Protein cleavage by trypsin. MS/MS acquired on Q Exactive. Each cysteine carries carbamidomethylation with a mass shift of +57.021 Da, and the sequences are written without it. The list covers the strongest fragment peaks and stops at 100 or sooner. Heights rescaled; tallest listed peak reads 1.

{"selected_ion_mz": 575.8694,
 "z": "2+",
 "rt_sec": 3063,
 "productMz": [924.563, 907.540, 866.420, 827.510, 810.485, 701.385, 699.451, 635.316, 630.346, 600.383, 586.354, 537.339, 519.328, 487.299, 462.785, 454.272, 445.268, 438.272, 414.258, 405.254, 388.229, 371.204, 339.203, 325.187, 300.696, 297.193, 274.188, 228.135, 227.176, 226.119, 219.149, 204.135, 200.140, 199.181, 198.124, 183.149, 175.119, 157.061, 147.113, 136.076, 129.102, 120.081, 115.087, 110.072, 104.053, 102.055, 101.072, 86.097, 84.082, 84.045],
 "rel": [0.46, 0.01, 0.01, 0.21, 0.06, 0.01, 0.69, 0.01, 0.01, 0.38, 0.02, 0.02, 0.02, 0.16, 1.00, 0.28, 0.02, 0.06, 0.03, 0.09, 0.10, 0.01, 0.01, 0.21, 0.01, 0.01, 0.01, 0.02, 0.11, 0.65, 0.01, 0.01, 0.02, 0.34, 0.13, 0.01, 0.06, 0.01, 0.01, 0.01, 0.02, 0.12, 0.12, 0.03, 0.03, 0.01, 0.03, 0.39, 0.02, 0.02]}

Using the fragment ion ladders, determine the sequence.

The precursor is at m/z 575.8694, its charge is 2+, and its neutral mass is 1149.724 Da.

The y series goes from the C-terminus, and its starting value is water plus a proton (19.018):
y1 175.119: +156.101 = R
y2 274.188: +99.069 = V
y3 388.229: +114.041 = N
y4 487.299: +99.070 = V
y5 600.383: +113.084 = L/I
y6 699.451: +99.068 = V
y7 827.510: +128.059 = Q
y8 924.563: +97.053 = P
Step from the last y ion to MH+: 226.17 = tentatively L/I + L/I

Together the steps give (226.17 Da)PQVLVNVR, with each open stretch written as its mass. Leu and Ile weigh the same, so both are written L.

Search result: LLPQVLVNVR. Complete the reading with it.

226.17 Da is LL, whose residues add up to 226.168.
Whole peptide: calculated 1149.723 Da, measured 1149.724.

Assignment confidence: secure, 99%
Marked peaks:
y1	175.119
y2	274.188
y3	388.229
y4	487.299
y5	600.383
y5²⁺	300.696
y6	699.451
y7	827.510
y7²⁺	414.258
y8	924.563
y8²⁺	462.785
y9²⁺	519.328
b2	227.176
y3-NH3	371.204
y7-NH3	810.485
y8-NH3	907.540
y8-NH3²⁺	454.272
a2	199.181
PQ-CO internal	198.124
QV-CO internal	200.140
PQ internal	226.119
QV internal	228.135
PQV internal	325.187
LPQ internal	339.203
LPQV internal	438.272
PQVLV internal	537.339
imm Q-NH3	84.045
imm L/I	86.097
imm Q	101.072